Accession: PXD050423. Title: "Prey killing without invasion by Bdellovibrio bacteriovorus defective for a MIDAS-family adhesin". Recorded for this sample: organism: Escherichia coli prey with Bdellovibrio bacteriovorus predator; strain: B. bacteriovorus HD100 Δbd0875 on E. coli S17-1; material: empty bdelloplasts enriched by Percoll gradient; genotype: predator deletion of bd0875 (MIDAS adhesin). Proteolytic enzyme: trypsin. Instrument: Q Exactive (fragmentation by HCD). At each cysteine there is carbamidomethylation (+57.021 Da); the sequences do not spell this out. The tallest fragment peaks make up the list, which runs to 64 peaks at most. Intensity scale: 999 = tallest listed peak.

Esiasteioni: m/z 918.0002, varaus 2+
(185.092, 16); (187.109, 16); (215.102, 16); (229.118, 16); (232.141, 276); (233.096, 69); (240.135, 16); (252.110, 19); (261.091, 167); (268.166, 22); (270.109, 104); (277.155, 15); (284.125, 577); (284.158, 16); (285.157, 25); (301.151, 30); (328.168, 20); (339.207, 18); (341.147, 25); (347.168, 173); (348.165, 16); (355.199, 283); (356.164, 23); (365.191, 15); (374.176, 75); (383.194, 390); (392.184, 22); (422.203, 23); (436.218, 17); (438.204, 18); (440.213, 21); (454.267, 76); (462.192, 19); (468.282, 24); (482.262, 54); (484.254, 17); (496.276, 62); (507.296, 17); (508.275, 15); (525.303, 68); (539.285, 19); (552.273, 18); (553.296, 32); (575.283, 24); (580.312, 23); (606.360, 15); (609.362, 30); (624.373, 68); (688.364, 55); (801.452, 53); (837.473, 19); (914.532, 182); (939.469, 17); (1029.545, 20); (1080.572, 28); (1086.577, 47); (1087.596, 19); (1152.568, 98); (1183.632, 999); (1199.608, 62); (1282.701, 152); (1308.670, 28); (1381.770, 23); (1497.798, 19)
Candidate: GLPADVVPGDILLLDDGR
Reliability: 99%
Other contenders: none
Formula: C81H135N21O27
Error: +1.2 ppm
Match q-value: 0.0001
Measured neutral mass: 1833.986 Da
Order not shown by the fragments: G1-P3, G9-D10, G17-R18
Peaks accounted for: int(DV-CO) 187.109, int(DV) 215.102, int(DI) 229.118, y2+ 232.141, b3+ 268.166, int(PGD) 270.109, int(PAD) 284.125, b4+ 339.207, y3+ 347.168, int(PADV) 383.194, b5-H2O+ 436.218, y4+ 462.192, int(PADVV) 482.262, int(PGDIL) 496.276, a6+ 525.303, b6+ 553.296, y5+ 575.283, int(PGDILL) 609.362, y6+ 688.364, y7+ 801.452, y8+ 914.532, y10+ 1086.577, y11+ 1183.632, y12+ 1282.701, y13+ 1381.770